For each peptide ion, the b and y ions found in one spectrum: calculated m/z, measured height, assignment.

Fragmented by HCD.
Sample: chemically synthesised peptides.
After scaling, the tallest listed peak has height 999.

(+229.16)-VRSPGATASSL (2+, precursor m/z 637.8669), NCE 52
132.102	999	y1
219.134	753	y2
306.166	29	y3
329.239	652	b1
363.727	304	b5^2
399.245	304	b6^2
449.769	348	b7^2
485.340	319	b2
572.372	87	b3
726.446	203	b5
797.483	159	b6
898.531	72	b7

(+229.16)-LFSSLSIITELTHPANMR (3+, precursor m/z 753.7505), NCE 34
175.119	180	y1
306.159	150	y2
363.179	130	y6^2
588.292	999	y5
725.351	360	y6
777.471	280	b5
826.399	410	y7
864.503	569	b6
939.483	300	y8
977.587	490	b7
1068.526	220	y9
1090.671	250	b8
1169.573	410	y10
1282.657	190	y11
1320.761	140	b10

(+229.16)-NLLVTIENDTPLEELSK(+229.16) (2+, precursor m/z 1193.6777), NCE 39
344.213	539	b1
376.276	260	y1
457.297	799	b2
463.308	330	y2
570.381	999	b3
576.392	250	y3
669.450	569	b4
705.434	180	y4
770.497	330	b5
834.477	110	y5
883.581	80	b6
947.561	20	y6
1012.624	90	b7
1044.614	300	y7
1126.667	30	b8
1145.661	170	y8
1241.694	100	b9
1260.688	40	y9
1342.742	40	b10
1374.731	50	y10
1503.774	60	y11
1616.858	30	y12
1717.906	50	y13
1816.974	20	y14

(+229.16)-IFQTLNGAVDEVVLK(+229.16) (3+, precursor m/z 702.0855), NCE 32
343.254	59	b1
376.276	970	y1
489.360	970	y2
588.428	999	y3
618.381	176	b3
687.497	279	y4
719.429	220	b4
816.539	118	y5
832.513	338	b5
931.566	338	y6
946.556	206	b6
1003.577	147	b7
1030.635	118	y7
1074.615	500	b8
1158.693	29	y9
1173.683	235	b9
1272.736	44	y10
1288.710	73	b10
1417.752	59	b11

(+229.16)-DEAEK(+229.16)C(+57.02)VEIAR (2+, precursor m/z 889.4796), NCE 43
175.119	999	y1
246.156	200	y2
345.197	799	b1
359.240	330	y3
474.240	729	b2
488.283	100	y4
516.292	60	b5^2
545.277	450	b3
587.351	90	y5
596.308	110	b6^2
645.842	40	b7^2
674.319	549	b4
710.363	60	b8^2
717.385	10	y10^2
747.382	100	y6
802.424	50	b10^2
1031.577	40	b5
1104.640	70	y7
1191.608	30	b6
1304.719	20	y9
1419.719	20	b8
1433.762	40	y10

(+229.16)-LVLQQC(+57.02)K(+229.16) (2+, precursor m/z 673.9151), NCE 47
343.254	999	b1
376.276	180	y1
442.323	470	b2
536.306	120	y2
555.407	140	b3
664.365	60	y3
683.465	50	b4
792.424	30	y4
811.524	10	b5
905.508	20	y5

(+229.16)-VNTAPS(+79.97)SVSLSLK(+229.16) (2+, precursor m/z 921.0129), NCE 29
329.239	509	b1
376.276	709	y1
443.282	200	b2
489.360	150	y2
544.329	320	b3
576.392	230	y3
615.366	999	b4
689.476	90	y4
776.508	170	y5
875.576	60	y6
962.608	180	y7
1226.660	100	y9

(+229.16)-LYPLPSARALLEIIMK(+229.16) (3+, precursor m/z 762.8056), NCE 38
254.162	32	y2^2
343.254	999	b1
376.276	526	y1
506.318	548	b2
507.316	473	y2
564.342	97	b8^2
603.370	54	b3
620.400	333	y3
712.945	43	b11^2
716.454	387	b4
733.484	193	y4
777.466	290	b12^2
785.981	193	y12^2
834.008	150	b13^2
842.523	75	y13^2
862.527	161	y5
890.550	97	b14^2
891.050	763	y14^2
972.581	408	y15^2
975.611	150	y6
1088.695	64	y7
1159.732	86	y8
1553.925	64	b12

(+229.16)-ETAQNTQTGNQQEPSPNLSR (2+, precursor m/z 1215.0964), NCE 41
175.119	240	y1
262.151	110	y2
359.213	779	b1
375.235	70	y3
460.260	599	b2
531.298	440	b3
586.331	350	y5
659.356	410	b4
673.363	50	y6
770.416	999	y7
773.399	310	b5
874.447	140	b6
899.458	60	y8
1002.505	90	b7
1027.517	50	y9
1103.553	50	b8
1155.575	40	y10
1274.617	70	b10
1326.640	70	y12

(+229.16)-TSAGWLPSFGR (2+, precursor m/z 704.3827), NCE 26
175.119	200	y1
232.140	40	y2
331.218	350	b1
379.209	40	y3
418.250	180	b2
466.241	30	y4
489.287	250	b3
563.294	450	y5
676.378	200	y6
732.388	470	b5
845.472	999	b6
862.457	80	y7
919.478	260	y8
942.525	20	b7
990.516	160	y9
1029.557	100	b8
1077.548	420	y10
1176.625	40	b9
1233.646	110	b10

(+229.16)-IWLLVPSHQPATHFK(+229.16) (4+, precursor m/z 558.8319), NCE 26
330.705	20	y3^2
376.276	60	y1
398.891	40	y8^3
460.252	420	y10^3
465.274	40	y6^2
493.275	30	y11^3
523.344	60	y2
529.334	50	b2
570.661	10	b13^3
588.361	10	b8^2
597.833	60	y8^2
641.349	70	y9^2
642.418	240	b3
652.390	30	b9^2
660.403	10	y3
689.875	999	y10^2
739.409	50	y11^2
755.502	490	b4
786.959	20	b12^2
795.951	10	y12^2
854.570	240	b5
929.541	100	y6

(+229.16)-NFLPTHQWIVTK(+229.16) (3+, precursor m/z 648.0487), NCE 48
344.213	599	b1
376.276	300	y1
470.266	20	b6^2
477.323	370	y2
491.282	999	b2
534.295	20	b7^2
576.392	330	y3
604.366	749	b3
689.476	100	y4
701.418	50	b4
802.466	180	b5
875.555	20	y5
939.525	10	b6

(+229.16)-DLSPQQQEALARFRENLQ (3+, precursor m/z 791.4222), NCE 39
147.076	200	y1
260.160	60	y2
345.197	500	b1
458.281	290	b2
545.313	999	b3
573.823	20	y9^2
609.341	110	y10^2
673.862	10	y11^2
737.892	10	y12^2
770.425	230	b5
783.925	20	b12^2
801.921	20	y13^2
806.416	60	y6
857.460	10	b13^2
898.483	70	b6
914.477	80	y15^2
957.993	40	y16^2
1014.535	110	y17^2
1026.542	30	b7
1033.554	10	y8
1155.584	30	b8
1217.675	10	y10
1226.621	10	b9

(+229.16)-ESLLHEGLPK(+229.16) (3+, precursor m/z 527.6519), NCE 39
237.168	60	y2^2
359.213	30	b1
376.276	220	y1
405.240	290	b5^2
446.245	90	b2
455.271	30	y6^2
469.761	270	b6^2
473.328	999	y2
498.272	460	b7^2
554.814	20	b8^2
559.329	360	b3
586.413	40	y3
643.434	180	y4
672.413	619	b4
772.477	110	y5
809.472	20	b5